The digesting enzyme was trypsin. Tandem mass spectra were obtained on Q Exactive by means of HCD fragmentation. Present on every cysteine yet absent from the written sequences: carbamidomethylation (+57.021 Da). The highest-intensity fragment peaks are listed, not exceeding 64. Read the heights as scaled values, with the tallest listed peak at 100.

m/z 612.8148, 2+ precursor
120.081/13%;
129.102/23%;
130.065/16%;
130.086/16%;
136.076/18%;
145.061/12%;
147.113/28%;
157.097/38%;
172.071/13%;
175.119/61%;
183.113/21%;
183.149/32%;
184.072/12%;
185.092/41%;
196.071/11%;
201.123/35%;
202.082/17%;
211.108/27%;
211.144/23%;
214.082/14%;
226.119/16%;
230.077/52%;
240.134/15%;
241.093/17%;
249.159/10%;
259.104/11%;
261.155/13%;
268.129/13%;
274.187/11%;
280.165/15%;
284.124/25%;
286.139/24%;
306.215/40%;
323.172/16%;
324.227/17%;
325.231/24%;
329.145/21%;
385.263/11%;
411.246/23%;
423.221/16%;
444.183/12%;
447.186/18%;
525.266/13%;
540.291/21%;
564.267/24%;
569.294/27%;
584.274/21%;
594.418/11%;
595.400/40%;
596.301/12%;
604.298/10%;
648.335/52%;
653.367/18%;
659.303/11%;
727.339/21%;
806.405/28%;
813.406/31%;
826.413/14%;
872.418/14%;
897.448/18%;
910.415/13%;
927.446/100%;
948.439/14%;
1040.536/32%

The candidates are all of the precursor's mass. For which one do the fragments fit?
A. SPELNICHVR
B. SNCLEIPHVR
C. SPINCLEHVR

Choose C, SPINCLEHVR.

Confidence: 90%
Ion assignments:
157.10 a(2)
175.12 y(1)
185.09 b(2)
274.19 y(2)
280.17 b(3)-H2O
411.25 y(3)
540.29 y(4)
569.29 y(9) 2+
604.30 precursor-NH3 2+
653.37 y(5)
727.34 int(PINCLE)
813.41 y(6)
910.42 y(7)-NH3
927.45 y(7)
1040.54 y(8)